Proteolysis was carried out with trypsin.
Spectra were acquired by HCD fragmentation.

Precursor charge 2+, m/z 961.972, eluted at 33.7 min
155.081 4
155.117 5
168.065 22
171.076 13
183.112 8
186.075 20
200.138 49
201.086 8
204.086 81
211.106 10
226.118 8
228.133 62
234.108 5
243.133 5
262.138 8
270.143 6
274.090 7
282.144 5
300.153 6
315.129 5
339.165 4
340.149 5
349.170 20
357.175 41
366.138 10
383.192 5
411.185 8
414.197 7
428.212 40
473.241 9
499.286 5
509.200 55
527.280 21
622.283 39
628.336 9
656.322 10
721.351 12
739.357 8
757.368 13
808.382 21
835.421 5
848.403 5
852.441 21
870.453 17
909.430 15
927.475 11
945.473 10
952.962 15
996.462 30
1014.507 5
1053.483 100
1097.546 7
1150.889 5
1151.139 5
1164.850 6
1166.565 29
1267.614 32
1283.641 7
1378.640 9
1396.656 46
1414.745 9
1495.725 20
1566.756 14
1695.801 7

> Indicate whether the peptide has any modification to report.
Yes: carbamidomethylation on C15.

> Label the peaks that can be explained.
{"200.138": "a2", "201.086": "int(EA)", "211.106": "b2-NH3", "228.133": "b2", "243.133": "int(LE)", "262.138": "y2", "282.144": "int(EAV-H2O)", "300.153": "int(EAV)", "339.165": "b3-H2O", "340.149": "b3-NH3", "349.170": "y3", "357.175": "b3", "411.185": "b4-NH3", "428.212": "b4", "499.286": "a5", "509.200": "y4", "527.280": "b5", "622.283": "y5", "656.322": "b6", "721.351": "y6", "739.357": "b7-H2O", "757.368": "b7", "808.382": "y7", "848.403": "y16(2+)", "852.441": "b8-H2O", "870.453": "b8", "909.430": "y8", "927.475": "b9", "952.962": "precursor-H2O(2+)", "996.462": "y9", "1014.507": "b10", "1053.483": "y10", "1097.546": "b11-H2O", "1166.565": "y11", "1267.614": "y12", "1283.641": "b13-H2O", "1378.640": "y13-H2O", "1396.656": "y13", "1414.745": "b14", "1495.725": "y14", "1566.756": "y15", "1695.801": "y16"}

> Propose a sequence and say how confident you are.
1. NLEAVETLGSTSVIC[+57.0215]SDK (very high)

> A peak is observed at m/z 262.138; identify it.
The ion observed at m/z 262.138 is y2. It represents the last 2 residues (DK), charge 1+.

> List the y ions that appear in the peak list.
y2, y3, y4, y5, y6, y7, y8, y9, y10, y11, y12, y13, y14, y15 and y16.

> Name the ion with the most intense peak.
At m/z 1053.483: y10, corresponding to the last 10 residues (GSTSVICSDK), charge 1+.

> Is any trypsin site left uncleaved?
Zero missed sites.